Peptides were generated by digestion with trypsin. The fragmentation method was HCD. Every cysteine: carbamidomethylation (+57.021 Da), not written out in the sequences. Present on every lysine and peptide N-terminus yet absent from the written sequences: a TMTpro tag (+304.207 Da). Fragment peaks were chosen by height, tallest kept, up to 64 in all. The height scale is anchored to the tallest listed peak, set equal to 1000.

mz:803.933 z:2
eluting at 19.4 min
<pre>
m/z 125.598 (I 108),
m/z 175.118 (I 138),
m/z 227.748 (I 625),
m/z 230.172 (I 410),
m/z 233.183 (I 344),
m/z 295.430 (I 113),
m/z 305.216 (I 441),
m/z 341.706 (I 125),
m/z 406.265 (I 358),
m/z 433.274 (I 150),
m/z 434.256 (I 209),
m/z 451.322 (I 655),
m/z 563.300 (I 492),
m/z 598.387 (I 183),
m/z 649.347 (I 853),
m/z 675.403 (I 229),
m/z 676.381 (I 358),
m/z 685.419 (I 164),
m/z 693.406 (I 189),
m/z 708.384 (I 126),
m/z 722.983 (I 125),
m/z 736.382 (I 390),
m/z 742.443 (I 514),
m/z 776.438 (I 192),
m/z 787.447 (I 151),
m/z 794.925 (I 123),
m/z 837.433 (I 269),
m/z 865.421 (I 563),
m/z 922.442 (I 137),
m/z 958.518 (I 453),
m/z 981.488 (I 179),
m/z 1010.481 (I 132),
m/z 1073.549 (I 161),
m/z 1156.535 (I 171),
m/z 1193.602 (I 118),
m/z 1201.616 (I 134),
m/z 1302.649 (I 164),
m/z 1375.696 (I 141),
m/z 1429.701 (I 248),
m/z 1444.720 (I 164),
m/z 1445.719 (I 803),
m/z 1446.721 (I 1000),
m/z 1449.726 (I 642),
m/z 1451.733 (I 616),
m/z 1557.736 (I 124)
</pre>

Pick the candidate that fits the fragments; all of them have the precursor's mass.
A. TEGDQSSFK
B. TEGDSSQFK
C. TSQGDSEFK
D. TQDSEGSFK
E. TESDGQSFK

Final answer: D, TQDSEGSFK.

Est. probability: 0.99
Annotated peaks: 305.216 tag ion; 406.265 b1; 451.322 y1; 598.387 y2; 649.347 b3; 685.419 y3; 708.384 a4; 736.382 b4; 742.443 y4; 794.925 p-H2O 2+; 837.433 a5; 865.421 b5; 922.442 b6; 958.518 y6; 1073.549 y7; 1156.535 b8; 1201.616 y8